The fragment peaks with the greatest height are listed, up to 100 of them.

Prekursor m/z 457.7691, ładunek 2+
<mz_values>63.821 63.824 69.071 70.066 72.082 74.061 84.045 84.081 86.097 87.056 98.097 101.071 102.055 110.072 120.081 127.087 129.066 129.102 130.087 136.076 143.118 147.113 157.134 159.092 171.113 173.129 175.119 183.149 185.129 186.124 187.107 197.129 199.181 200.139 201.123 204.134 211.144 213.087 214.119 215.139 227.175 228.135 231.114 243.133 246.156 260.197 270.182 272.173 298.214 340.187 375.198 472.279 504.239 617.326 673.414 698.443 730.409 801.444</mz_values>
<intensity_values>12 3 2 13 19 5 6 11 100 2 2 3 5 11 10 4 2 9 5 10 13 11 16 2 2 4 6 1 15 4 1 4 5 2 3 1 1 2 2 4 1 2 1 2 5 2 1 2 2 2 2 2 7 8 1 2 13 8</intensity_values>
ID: LALLEEAR (confidence 50%); alternatively IALLEEAR (confidence 50%)
I/L variants: identical fragment masses.
Fragment assignments, assuming the first:
175.119 → y1
246.156 → y2
375.198 → y3
504.239 → y4
617.326 → y5
730.409 → y6
801.444 → y7
185.129 → b2
298.214 → b3
157.134 → a2
199.181 → internal LL-CO
215.139 → internal LE-CO
227.175 → internal LL
243.133 → internal LE
84.045 → immonium E-H2O
86.097 → immonium L/I
102.055 → immonium E

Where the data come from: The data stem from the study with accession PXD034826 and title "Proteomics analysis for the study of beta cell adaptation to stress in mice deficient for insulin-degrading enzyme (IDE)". Sample origin: Mus musculus. Sample details: strain: NOD; material: pancreatic islets. The proteins had been digested by trypsin. Which instrument? timsTOF. Fragments with a clear isotope pattern were recalculated as singly charged ions.